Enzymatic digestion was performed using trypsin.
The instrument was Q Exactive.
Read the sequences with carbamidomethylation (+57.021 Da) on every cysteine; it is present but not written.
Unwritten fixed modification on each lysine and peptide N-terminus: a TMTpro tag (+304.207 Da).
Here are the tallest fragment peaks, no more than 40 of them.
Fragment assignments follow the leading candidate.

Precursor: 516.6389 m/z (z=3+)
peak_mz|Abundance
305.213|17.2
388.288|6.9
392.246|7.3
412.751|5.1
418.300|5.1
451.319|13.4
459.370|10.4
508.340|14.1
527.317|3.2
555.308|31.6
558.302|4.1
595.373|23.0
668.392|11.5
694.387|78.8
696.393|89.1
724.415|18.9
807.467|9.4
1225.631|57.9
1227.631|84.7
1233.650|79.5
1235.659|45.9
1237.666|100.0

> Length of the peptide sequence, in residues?
8 amino acid residues.

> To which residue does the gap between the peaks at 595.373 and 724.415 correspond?
The distance between the peaks is 129.042, which fits the residue mass of glutamate (E), 129.043.

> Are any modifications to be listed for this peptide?
Modifications to report: none.

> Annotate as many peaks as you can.
451.319 (y1+ +K); 508.340 (y2+ +G); 595.373 (y3+ +S); 724.415 (y4+ +E); 392.246 (b1+ +S); 555.308 (b2+ +Y); 668.392 (b3+ +I); 412.751 (b4++ +R); 807.467 (b4-NH3+); 527.317 (a2+); 305.213 (whole tag)

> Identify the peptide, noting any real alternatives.
SYIRESGK (prob. 0.99)

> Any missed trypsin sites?
Yes: after R4 (1 in all).

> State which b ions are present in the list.
b1, b2, b3 and b4.

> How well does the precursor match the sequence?
m/z calculated: 516.6394. Resulting error: -1.0 ppm.